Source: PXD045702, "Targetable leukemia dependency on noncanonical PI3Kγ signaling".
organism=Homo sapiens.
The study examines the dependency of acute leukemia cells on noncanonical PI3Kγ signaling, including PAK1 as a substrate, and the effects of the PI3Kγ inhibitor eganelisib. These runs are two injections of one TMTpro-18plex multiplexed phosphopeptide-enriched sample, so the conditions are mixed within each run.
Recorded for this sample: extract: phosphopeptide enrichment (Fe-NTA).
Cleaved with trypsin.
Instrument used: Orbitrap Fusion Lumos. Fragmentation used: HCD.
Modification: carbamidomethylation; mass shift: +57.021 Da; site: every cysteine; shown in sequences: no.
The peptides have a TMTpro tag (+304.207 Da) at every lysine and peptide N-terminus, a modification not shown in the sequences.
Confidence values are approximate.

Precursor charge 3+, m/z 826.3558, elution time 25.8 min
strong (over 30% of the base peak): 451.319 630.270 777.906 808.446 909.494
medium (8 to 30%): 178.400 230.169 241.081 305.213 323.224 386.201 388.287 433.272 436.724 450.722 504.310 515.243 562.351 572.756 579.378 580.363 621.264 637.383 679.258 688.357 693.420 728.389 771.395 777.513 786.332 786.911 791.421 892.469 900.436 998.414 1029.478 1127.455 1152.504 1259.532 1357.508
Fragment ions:
451.319	y1 +K
579.378	y2 +Q
693.420	y3 +N
808.446	y4 +D
909.494	y5 +T
433.272	b1 +Q
504.310	b2 +A
786.332	b4 +S[Phospho]D
562.351	y2-NH3
791.421	y4-NH3
892.469	y5-NH3
688.357	b4-H3PO4
998.414	b6-H3PO4
1127.455	b7-H3PO4
1357.508	b9-H3PO4
305.213	whole tag
Top hit: QAS[Phospho]DT[Phospho]EEDDITDNQK
Reliability: 0.99
PTMs: phosphorylation on S3 and phosphorylation on T5
Chemical formula: C82[13C]14H157N21[15N]4O46P2
Theoretical neutral mass: 2476.0541 Da
Intensity explained: 49%
Bonds covered: 8 of 14
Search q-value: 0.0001
Source protein: Ubinuclein-2 (UBN2, Q6ZU65)
Location: 248-262
Protein's organism: Homo sapiens
Observed mass: 2476.046 Da